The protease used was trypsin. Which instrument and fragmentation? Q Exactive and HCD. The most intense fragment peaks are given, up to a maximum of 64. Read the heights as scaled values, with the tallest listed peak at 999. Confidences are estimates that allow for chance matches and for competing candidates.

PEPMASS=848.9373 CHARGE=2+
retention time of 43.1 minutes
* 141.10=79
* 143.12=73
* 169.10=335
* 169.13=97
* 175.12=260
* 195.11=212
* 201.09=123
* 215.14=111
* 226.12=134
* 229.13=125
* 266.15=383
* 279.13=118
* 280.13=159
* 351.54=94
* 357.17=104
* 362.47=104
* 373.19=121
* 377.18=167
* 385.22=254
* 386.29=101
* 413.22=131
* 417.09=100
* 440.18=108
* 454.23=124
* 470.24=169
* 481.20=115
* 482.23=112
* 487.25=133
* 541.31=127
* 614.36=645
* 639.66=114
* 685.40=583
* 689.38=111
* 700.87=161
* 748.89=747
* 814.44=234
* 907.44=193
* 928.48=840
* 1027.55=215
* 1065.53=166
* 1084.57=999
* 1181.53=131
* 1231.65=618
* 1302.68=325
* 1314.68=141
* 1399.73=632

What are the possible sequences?
EAPPAFGVNEAPVTAAR (99%)

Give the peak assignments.
ion	m/z
y(1)	175.12
y(6)	614.36
y(7)	685.40
y(8)	814.44
y(9)	928.48
y(10)	1027.55
y(11)	1084.57
y(12)	1231.65
y(13)	1302.68
y(14)	1399.73
y(15)++	748.89
b(2)	201.09
y(2)-NH3	229.13
b(3)-H2O	280.13
b(4)-H2O	377.18
internal-AP-CO	141.10
internal-AP	169.10
internal-PP	195.11
internal-APP	266.15
internal-PAFG	373.19
internal-PPAF	413.22
internal-PPAFG	470.24

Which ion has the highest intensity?
The ion observed at m/z 1084.57 is y(11). It represents the last 11 residues (GVNEAPVTAAR), charge 1+.

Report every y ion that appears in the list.
y1, y6, y7, y8, y9, y10, y11, y12, y13, y14 and y15.

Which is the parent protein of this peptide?
Amino-acid permease inda1 (MMYC01_206330, A0A175W048), residues 18 to 34.